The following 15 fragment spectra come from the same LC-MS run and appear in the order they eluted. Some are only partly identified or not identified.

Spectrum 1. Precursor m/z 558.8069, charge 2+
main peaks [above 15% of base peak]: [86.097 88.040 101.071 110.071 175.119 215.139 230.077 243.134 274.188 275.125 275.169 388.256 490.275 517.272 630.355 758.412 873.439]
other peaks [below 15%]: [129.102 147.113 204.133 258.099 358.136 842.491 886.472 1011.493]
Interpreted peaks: y1 at 147.113, y2 at 204.133, y3 at 275.169, y4 at 388.256, y8 at 842.491, y9++ at 490.275, b2 at 275.125, y1-H2O at 129.102, imm(L/I) at 86.097, imm(H) at 110.071
Assignment: HHFGHLLAGK
Certainty: confident, 99%
Cleavages seen: 6 of 9
Organism: Pseudomonas putida
Order not shown by the fragments: F3-L6
Apparently also in the isolation window: NDQQLNEVR, 2+, precursor 558.27. Ions: y1 at 175.119, b2 at 230.077, y2 at 274.188, b3 at 358.136, y4 at 517.272, y5 at 630.355, y6 at 758.412, y7 at 886.472

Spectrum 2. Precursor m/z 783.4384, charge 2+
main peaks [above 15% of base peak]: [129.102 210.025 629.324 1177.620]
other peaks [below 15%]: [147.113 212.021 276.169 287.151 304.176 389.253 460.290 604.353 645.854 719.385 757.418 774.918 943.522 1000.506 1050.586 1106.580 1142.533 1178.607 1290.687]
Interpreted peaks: y1 at 147.113, y5 at 629.324, y6 at 757.418, y8 at 943.522, y9 at 1106.580, y10 at 1177.620, y11 at 1290.687, y11++ at 645.854, y12++ at 719.385, b2 at 276.169, b3 at 389.253, b4 at 460.290, y1-H2O at 129.102, p-NH3++ at 774.918
Assignment: KFIAYSVKPEQQK
Certainty: confident, 99%
Cleavages seen: 8 of 12
Organism: Pseudomonas putida
Order not shown by the fragments: S6-V7, P9-Q12

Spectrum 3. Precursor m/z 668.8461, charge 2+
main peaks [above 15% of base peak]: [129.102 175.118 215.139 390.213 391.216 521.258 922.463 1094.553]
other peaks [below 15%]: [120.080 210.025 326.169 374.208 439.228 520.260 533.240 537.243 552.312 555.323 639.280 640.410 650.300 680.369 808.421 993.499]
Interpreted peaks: y1 at 175.118, y3 at 439.228, y4 at 552.312, y5 at 680.369, y6 at 808.421, y7 at 922.463, y8 at 993.499, y9 at 1094.553, b3-H2O at 326.169, a2 at 215.139
Assignment: ELTANQQLTYR
Certainty: confident, 99%
Cleavages seen: 8 of 10
Organism: Pseudomonas putida
Order not shown by the fragments: E1-L2, T9-Y10

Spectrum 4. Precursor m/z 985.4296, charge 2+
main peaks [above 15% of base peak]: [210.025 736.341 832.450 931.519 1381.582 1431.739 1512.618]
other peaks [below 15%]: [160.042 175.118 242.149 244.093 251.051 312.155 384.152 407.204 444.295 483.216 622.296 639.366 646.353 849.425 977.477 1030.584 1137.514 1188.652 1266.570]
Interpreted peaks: y1 at 175.118, y3 at 407.204, y5 at 622.296, y6 at 736.341, y7 at 849.425, y8 at 977.477, y9 at 1137.514, y10 at 1266.570, y11 at 1381.582, y12 at 1512.618, b3-H2O at 312.155
Assignment: ESIQMDEC(+57.02)QLNSQTMR
Certainty: fairly confident, 90%
Cleavages seen: 10 of 15
Organism: Pseudomonas putida
Order not shown by the fragments: E1-Q4, S12-Q13, T14-M15

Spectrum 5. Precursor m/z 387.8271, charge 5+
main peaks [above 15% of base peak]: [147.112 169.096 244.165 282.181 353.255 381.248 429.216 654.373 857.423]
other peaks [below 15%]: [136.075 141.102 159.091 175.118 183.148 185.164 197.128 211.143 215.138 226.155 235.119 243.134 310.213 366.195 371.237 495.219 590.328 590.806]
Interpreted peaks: y1 at 147.112, y2 at 244.165, b2 at 169.096, b3 at 282.181, b4 at 381.248, y2-H2O at 226.155, a2 at 141.102, a4 at 353.255, PL-CO internal at 183.148, VP internal at 197.128, PL internal at 211.143, LE-CO internal at 215.138, PH internal at 235.119, LE internal at 243.134, PLV internal at 310.213, HEID internal at 495.219
Assignment: APLVLEIVPHKHEIDPK
Certainty: fairly confident, 90%
Cleavages seen: 5 of 16
Organism: Pseudomonas putida
Order not shown by the fragments: A1-P2, L5-D15

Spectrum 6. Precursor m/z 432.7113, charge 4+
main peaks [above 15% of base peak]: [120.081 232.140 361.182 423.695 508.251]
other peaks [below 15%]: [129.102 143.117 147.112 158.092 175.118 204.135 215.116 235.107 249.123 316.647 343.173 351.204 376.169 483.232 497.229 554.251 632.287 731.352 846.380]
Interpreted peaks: y1 at 175.118, y2 at 232.140, y3 at 361.182, y4 at 508.251, b3 at 376.169, b5 at 632.287, b5++ at 316.647, b6 at 731.352, b7 at 846.380, b7++ at 423.695, b8++ at 497.229, b9++ at 554.251, y1-NH3 at 158.092, y2-NH3 at 215.116, y3-H2O at 343.173, imm(F) at 120.081
Assignment: THHQQVDFNIFEGR
Certainty: confident, 99%
Cleavages seen: 10 of 13
Organism: Pseudomonas putida
Order not shown by the fragments: T1-H3

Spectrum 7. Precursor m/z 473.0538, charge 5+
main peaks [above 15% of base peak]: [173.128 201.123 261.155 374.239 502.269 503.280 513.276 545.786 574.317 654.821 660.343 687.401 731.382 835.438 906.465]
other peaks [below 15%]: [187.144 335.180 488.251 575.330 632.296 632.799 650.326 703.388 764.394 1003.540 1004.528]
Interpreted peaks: y6 at 764.394, y7 at 835.438, y8 at 906.465, y9 at 1003.540, y9++ at 502.269, y9+++ at 335.180, y10++ at 545.786, y12++ at 654.821, y17+++ at 650.326
Assignment: VSLIHFDKLSMSPAAADRFQK
Certainty: fairly confident, 90%
Cleavages seen: 7 of 20
Organism: Pseudomonas putida
Order not shown by the fragments: V1-I4, H5-L9, S10-M11, A16-K21

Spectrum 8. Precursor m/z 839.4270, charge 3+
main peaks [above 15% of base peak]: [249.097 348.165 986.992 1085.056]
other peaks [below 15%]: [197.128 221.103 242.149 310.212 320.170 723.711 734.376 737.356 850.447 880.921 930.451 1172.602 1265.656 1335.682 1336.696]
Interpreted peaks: y7 at 737.356, y8 at 850.447, y11 at 1172.602, y16++ at 880.921, y17++ at 930.451, y18++ at 986.992, y20++ at 1085.056, y20+++ at 723.711, b2 at 249.097, b3 at 348.165, a2 at 221.103, a3 at 320.170, VP internal at 197.128, PVL internal at 310.212
Assignment: (-17.03)-QHVPVLVNEDMVGHKLGEFAGTR
Certainty: fairly confident, 90%
Cleavages seen: 8 of 22
Organism: Pseudomonas putida
Order not shown by the fragments: Q1-H2, P4-V5, N8-V12, G13-K15, G17-R23

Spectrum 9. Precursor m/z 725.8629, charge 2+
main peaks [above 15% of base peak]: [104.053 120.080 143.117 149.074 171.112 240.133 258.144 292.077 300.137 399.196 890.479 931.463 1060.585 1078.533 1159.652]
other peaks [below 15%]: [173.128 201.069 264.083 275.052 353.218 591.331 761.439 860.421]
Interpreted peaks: y5 at 591.331, y7 at 761.439, y8 at 890.479, y10 at 1060.585, y11 at 1159.652, b2 at 292.077, a2 at 264.083, imm(M) at 104.053
Assignment: MC(+57.02)VGLEAVTETLK
Certainty: fairly confident, 90%
Cleavages seen: 5 of 12
Organism: Pseudomonas putida
Order not shown by the fragments: M1-C2, G4-L5, A7-V8, T9-K13
Apparently also in the isolation window: GLSLFANFTVHDK, 2+, precursor 724.88. Ions: b2 at 171.112, b3 at 258.144, y3 at 399.196, y7 at 860.421, y8 at 931.463, y9 at 1078.533

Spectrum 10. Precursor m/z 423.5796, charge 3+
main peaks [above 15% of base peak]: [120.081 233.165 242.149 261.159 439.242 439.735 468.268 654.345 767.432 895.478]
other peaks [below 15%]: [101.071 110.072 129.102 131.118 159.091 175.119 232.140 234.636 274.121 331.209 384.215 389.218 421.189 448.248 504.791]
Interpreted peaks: y1 at 175.119, y2 at 232.140, y3 at 331.209, y4 at 468.268, y4++ at 234.636, y5 at 654.345, y6 at 767.432, y6++ at 384.215, y7++ at 448.248, y8++ at 504.791, b2 at 261.159, y7-NH3++ at 439.735, a2 at 233.165, LQ internal at 242.149, FLQ internal at 389.218, imm(Q) at 101.071, imm(H) at 110.072, imm(F) at 120.081, imm(W) at 159.091
Assignment: IFLQLWHVGR
Certainty: confident, 98%
Cleavages seen: 8 of 9
Organism: Pseudomonas putida
Order not shown by the fragments: I1-F2

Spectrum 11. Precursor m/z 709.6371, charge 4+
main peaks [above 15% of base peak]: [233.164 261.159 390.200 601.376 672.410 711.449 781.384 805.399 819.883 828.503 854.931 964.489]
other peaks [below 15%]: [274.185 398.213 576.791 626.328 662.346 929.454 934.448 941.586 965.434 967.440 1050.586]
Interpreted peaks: y5 at 601.376, y6 at 672.410, y8 at 828.503, y9 at 941.586, b6++ at 398.213, b9++ at 576.791, b10++ at 626.328, b14++ at 805.399, b15++ at 854.931
Assignment: YRPQLHIDEVATGEVWLGVAALNRK
Certainty: fairly confident, 90%
Cleavages seen: 9 of 24
Organism: Pseudomonas putida
Order not shown by the fragments: Y1-H6, I7-E9, A11-E14, G18-V19, A21-K25

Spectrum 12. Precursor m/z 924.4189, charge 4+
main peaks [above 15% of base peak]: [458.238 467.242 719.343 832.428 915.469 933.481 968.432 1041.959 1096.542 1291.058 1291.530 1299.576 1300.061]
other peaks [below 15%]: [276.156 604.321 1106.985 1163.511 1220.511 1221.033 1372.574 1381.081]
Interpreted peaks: y2 at 276.156, y16++ at 968.432, y17++ at 1041.959, y19++ at 1163.511, y20++ at 1220.511, y22++ at 1299.576, y23++ at 1381.081, b6 at 604.321, b7 at 719.343, b8 at 832.428, b9 at 933.481, b9++ at 467.242, b10 at 1096.542, y22-NH3++ at 1291.058, y23-NH3++ at 1372.574, b9-H2O at 915.469, b9-H2O++ at 458.238
Assignment: RAAYAADITYGTNNEFGFDYLRDNMAFSQDEK selected as M+1
Certainty: fairly confident, 90%
Cleavages seen: 10 of 31
Order not shown by the fragments: R1-A6, G11-T12, N14-E15, G17-D30, E31-K32

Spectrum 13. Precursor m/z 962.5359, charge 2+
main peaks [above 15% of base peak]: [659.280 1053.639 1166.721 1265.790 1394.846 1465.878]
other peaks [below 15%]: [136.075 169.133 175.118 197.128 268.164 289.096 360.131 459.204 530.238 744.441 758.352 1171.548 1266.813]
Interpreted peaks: y1 at 175.118, y7 at 744.441, y10 at 1053.639, y11 at 1166.721, y12 at 1265.790, y13 at 1394.846, y14 at 1465.878, b5 at 459.204, b6 at 530.238, b7 at 659.280, b8 at 758.352, AC(+57.02)G internal at 289.096, AC(+57.02)GA internal at 360.131
Assignment: VAC(+57.02)GAAEVIPLVAVTNLAR
Certainty: fairly confident, 90%
Cleavages seen: 7 of 18
Organism: Pseudomonas putida
Order not shown by the fragments: V1-A5, P10-V12, A13-A18

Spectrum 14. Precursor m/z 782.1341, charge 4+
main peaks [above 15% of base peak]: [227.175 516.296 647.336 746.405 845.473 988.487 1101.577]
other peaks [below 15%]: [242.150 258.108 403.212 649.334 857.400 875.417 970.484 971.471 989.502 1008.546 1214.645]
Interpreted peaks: y4 at 516.296, y5 at 647.336, y6 at 746.405, y7 at 845.473, b2 at 227.175, b10 at 988.487, b11 at 1101.577, b10-H2O at 970.484, b10-NH3 at 971.471, LQ internal at 242.150, QE internal at 258.108
Assignment: LILSDSNSSALLQEAGNDDSSYVVMPMRL
Certainty: fairly confident, 90%
Cleavages seen: 7 of 28
Organism: Pseudomonas putida
Order not shown by the fragments: L3-A10, L12-Y22, P26-L29

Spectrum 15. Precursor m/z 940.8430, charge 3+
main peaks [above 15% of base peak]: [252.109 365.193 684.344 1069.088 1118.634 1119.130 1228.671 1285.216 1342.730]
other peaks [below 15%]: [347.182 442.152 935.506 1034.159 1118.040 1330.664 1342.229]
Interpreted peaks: y20++ at 1069.088, y21++ at 1118.634, y23++ at 1228.671, y24++ at 1285.216, y25++ at 1342.229, b2 at 252.109, b3 at 365.193, b6 at 684.344, b3-H2O at 347.182, y21++ isotope at 1119.130
Assignment: HNIGYVPQDIQLLAGTLRDNLVSGAR
Certainty: doubtful, 30%
Also possible: HNLGYVPQDIQLLAGTLRDNLVSGAR - doubtful, 30%
Leucine and isoleucine cannot be told apart here.

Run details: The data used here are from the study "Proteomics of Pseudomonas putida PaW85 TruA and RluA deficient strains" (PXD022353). The analysed material came from Pseudomonas putida KT2440. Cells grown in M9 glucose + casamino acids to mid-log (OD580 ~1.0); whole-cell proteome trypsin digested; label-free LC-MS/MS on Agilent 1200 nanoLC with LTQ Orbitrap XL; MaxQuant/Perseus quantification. Sample details: strain: PaW85 (KT2440 isogenic); material: whole cells; genotype: wild type; medium: M9 glucose + casamino acids; time: mid-log phase. Proteins were subjected to digestion with trypsin. MS instrument: LTQ Orbitrap XL.